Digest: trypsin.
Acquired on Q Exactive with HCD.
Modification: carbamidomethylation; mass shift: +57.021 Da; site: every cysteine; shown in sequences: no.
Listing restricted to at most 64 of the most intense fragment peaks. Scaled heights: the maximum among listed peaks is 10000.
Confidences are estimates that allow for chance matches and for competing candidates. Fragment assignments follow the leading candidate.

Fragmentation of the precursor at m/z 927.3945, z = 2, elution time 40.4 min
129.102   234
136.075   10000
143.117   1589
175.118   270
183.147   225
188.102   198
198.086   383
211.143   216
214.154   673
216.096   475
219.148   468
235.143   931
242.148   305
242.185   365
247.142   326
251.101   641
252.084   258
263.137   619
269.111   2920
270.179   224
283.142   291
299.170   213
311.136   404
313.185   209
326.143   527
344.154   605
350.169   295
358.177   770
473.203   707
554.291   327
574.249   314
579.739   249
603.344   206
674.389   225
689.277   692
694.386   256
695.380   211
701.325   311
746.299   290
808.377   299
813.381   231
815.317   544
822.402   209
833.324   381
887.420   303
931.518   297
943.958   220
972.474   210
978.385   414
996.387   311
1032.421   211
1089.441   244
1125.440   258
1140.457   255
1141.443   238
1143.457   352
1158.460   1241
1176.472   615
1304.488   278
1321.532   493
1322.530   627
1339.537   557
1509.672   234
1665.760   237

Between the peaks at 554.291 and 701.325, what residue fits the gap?
Between the peaks lies a gap of 147.034, matching methionine (M) with oxidation, for which the residue mass is 147.035.

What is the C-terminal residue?
Serine, S.

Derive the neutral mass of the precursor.
The m/z less the proton mass (1.00728), all multiplied by 2, is 1852.774 Da.

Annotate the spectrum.
136.075,Imm-Y
183.147,internal PI-CO
188.102,a2
198.086,b2-H2O
211.143,internal PI
216.096,b2
219.148,internal FV-CO
235.143,internal VY-CO
247.142,internal FV
251.101,y2-H2O
263.137,internal VY
269.111,y2
283.142,internal YF-CO
311.136,internal YF
326.143,b3-H2O
344.154,b3
350.169,y3-H2O
358.177,internal PIM(+15.99)
473.203,internal PIM(+15.99)D
554.291,b5
574.249,internal PIM(+15.99)DT
689.277,internal PIM(+15.99)DTD
701.325,b6
1032.421,b9
1089.441,b10
1158.460,b11-H2O
1176.472,b11
1321.532,b12-H2O
1322.530,b12-H2O M+1
1339.537,b12

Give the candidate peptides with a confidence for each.
NTQPIM(+15.99)DTDGSYFVYS
Confidence: confident